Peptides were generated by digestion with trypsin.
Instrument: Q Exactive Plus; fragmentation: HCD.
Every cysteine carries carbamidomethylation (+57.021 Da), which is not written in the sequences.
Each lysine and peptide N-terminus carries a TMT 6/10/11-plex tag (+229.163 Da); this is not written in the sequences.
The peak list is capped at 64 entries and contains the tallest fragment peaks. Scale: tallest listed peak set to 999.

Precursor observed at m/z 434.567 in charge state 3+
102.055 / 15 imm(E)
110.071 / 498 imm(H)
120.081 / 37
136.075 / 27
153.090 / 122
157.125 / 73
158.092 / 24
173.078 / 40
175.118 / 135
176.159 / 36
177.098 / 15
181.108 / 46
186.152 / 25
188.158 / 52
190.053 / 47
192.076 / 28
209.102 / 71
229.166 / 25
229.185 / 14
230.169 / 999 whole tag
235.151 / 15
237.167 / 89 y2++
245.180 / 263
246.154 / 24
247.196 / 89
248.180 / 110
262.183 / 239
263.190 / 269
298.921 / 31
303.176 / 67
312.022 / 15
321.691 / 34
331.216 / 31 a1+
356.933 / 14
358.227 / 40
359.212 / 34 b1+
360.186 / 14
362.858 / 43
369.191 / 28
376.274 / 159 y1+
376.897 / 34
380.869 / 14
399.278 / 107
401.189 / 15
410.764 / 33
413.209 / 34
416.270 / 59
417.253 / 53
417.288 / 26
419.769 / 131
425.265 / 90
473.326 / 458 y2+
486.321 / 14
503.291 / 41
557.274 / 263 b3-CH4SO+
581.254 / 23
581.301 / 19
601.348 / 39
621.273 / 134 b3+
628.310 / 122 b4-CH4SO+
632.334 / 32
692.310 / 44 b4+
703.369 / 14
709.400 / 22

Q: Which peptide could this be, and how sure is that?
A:
- EM[Oxidation]DAHPK (confidence 0.95)